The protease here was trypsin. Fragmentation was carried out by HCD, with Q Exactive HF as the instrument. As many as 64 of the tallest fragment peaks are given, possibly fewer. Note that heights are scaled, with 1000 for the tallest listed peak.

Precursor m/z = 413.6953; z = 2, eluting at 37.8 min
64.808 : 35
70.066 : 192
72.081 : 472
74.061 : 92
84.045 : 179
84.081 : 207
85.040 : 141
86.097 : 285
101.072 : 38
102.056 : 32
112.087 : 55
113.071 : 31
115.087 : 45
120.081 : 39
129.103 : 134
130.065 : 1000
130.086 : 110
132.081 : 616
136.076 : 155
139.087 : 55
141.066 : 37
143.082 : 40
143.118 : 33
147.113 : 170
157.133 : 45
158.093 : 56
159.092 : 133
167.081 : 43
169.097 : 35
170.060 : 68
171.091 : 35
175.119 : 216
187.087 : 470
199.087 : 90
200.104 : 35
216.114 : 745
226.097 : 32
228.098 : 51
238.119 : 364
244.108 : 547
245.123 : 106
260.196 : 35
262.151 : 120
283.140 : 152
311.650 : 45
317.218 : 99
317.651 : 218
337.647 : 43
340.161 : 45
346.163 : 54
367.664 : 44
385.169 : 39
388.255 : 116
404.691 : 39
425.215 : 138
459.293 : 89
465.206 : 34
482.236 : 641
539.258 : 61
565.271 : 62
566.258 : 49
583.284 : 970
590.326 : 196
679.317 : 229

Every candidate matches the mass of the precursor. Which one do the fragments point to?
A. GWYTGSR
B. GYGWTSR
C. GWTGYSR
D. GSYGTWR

Answer: C (GWTGYSR). In terms of matched b and y ions, the counts are 4 for A, 2 for B, 6 for C and 1 for D.

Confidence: near certain
Fragment matches: 175.12 = y1, 262.15 = y2, 425.22 = y3, 482.24 = y4, 583.28 = y5, 244.11 = b2, 158.09 = y1-NH3, 245.12 = y2-NH3, 465.21 = y4-NH3, 565.27 = y5-H2O, 566.26 = y5-NH3, 283.14 = y5-H2O 2+, 226.10 = b2-H2O, 216.11 = a2, 404.69 = precursor-H2O 2+, 74.06 = immonium T, 112.09 = immonium R-NH3, 136.08 = immonium Y, 159.09 = immonium W